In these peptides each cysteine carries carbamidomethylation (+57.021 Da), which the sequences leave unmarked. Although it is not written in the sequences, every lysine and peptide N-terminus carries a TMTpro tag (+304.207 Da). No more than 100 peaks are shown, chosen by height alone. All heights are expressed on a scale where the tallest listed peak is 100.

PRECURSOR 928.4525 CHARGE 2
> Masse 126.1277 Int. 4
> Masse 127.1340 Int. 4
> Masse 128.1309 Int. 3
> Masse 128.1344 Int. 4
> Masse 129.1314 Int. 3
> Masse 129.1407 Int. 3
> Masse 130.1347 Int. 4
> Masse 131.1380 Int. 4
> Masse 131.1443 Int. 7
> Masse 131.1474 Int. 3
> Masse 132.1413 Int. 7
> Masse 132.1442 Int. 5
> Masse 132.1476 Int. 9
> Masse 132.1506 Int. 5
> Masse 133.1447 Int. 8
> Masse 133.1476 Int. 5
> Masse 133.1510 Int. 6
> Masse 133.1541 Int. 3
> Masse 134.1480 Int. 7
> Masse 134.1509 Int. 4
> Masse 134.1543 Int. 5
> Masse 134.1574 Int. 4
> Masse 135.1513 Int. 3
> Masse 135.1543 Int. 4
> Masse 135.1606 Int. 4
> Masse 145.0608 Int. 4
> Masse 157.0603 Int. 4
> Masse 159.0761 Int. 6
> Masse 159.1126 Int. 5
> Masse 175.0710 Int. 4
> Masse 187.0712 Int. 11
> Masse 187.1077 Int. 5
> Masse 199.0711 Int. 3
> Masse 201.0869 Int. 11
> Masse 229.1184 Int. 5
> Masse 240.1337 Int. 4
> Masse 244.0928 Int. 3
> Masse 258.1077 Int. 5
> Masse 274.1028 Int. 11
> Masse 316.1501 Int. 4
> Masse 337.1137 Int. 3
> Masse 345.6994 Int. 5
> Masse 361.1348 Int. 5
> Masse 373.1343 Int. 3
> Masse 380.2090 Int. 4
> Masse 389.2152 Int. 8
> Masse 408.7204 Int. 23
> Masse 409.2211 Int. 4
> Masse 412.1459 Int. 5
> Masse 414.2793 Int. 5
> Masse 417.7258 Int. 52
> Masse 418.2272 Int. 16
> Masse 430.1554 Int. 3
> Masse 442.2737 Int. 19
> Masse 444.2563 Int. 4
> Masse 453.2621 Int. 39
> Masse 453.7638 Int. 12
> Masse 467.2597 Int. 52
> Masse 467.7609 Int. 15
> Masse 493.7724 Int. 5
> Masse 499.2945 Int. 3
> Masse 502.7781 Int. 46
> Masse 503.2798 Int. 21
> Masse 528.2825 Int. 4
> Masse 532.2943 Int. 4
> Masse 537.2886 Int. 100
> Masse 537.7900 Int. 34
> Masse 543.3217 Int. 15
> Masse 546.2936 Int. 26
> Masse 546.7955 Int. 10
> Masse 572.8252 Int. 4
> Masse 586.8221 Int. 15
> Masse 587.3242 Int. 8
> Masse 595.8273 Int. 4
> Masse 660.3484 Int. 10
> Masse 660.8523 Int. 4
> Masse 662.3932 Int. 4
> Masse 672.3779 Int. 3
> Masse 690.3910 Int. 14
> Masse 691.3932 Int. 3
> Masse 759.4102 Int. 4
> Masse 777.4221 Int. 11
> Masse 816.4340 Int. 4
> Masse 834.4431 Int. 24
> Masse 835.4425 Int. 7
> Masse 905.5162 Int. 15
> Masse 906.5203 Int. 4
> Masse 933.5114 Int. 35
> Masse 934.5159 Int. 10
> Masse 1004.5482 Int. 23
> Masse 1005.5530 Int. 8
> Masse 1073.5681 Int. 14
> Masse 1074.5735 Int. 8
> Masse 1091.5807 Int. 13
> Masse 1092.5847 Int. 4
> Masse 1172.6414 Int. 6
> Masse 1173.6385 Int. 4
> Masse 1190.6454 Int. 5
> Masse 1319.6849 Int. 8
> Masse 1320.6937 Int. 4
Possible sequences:
- HTFSGVASVESSSGEA: 99%
Formula: C72[13C]7H123N19[15N]2O30; Bonds covered: 10 of 15; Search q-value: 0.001; Species: Bos taurus; Stretches of unproven order: S11-A16
What each peak is: b1 442.2737, b2 543.3217, b3 690.3910, b4 777.4221, b5 834.4431, b6 933.5114, b7 1004.5482, b8 1091.5807, b8^2+ 546.2936, b9 1190.6454, b9^2+ 595.8273, b10 1319.6849, b10^2+ 660.3484, y2-H2O 201.0869, y3-H2O 258.1077, b3-H2O 672.3779, b4-H2O 759.4102, b5-H2O 816.4340, b8-H2O 1073.5681, b8-H2O^2+ 537.2886, b9-H2O 1172.6414, b9-H2O^2+ 586.8221, a1 414.2793, a3 662.3932, a6 905.5162, internal SG 145.0608, internal SS-H2O 157.0603, internal AS 159.0761, internal SV-CO 159.1126, internal SS 175.0710, internal GE 187.0712, internal SV 187.1077, internal VE 229.1184, internal SGE 274.1028, internal SVE 316.1501, internal SSGE 361.1348, reporter ion 126.1277, reporter ion 127.1340, reporter ion 128.1309, reporter ion 128.1344, reporter ion 129.1314, reporter ion 129.1407, reporter ion 130.1347, reporter ion 131.1380, reporter ion 131.1443, reporter ion 131.1474, reporter ion 132.1413, reporter ion 132.1442, reporter ion 132.1476, reporter ion 132.1506, reporter ion 133.1447, reporter ion 133.1476, reporter ion 133.1510, reporter ion 133.1541, reporter ion 134.1480, reporter ion 134.1509, reporter ion 134.1543, reporter ion 134.1574, reporter ion 135.1513, reporter ion 135.1543, reporter ion 135.1606, b8-H2O^2+ M+1 537.7900, b8^2+ M+1 546.7955, b9-H2O^2+ M+1 587.3242, b10^2+ M+1 660.8523, b3 M+1 691.3932, b5 M+1 835.4425, a6 M+1 906.5203, b6 M+1 934.5159, b7 M+1 1005.5530, b8-H2O M+1 1074.5735, b8 M+1 1092.5847, b9-H2O M+1 1173.6385, b10 M+1 1320.6937

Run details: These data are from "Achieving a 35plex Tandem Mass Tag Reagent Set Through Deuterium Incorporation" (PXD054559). The sample material stems from Homo sapiens. Experimental condition: material: cells. Proteolysis was carried out with trypsin. Spectra were acquired by HCD fragmentation.